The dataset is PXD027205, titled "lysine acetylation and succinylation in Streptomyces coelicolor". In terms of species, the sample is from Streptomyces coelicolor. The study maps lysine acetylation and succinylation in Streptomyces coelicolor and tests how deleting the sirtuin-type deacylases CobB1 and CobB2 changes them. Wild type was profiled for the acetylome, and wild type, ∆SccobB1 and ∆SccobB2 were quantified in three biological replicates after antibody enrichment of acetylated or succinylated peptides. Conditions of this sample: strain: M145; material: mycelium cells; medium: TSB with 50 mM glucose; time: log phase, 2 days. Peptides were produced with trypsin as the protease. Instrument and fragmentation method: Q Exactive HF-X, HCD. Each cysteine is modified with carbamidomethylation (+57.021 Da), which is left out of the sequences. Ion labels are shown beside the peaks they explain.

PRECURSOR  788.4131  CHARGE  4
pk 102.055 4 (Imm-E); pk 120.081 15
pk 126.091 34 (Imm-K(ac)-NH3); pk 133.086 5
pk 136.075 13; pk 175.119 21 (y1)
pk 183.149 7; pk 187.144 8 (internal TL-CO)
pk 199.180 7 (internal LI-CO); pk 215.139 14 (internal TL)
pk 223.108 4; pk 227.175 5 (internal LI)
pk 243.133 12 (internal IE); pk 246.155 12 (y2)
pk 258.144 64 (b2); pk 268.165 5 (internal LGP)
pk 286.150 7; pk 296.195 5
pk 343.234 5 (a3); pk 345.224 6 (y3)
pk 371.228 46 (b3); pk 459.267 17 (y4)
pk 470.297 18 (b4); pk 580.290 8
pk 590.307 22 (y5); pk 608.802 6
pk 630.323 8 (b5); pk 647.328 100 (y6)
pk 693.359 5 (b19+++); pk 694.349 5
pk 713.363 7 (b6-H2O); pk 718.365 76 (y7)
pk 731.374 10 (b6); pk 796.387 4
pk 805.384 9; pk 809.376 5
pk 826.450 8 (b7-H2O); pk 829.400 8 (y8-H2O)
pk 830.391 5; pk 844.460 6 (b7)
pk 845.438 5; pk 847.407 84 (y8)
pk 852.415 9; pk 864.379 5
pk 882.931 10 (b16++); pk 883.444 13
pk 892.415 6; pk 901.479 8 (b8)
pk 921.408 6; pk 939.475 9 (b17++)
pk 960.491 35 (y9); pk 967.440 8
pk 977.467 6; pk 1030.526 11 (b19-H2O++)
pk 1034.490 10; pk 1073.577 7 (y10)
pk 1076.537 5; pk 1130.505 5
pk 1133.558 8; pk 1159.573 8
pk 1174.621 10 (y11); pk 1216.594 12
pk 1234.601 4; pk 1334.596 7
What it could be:
  SK[Acetyl]IVCTLGPAVDSHEQLVTLIEAGMNVAR, 98%
Modified residues: acetylation on K2
Error: +0.6 ppm
Matched intensity: 76%
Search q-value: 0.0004
Protein match: Pyruvate kinase (pyk2, Q9L299)
Location: 4-32
Precursor neutral mass: 3149.623 Da
Residues whose order the peaks leave open: S1-K2, P9-Q16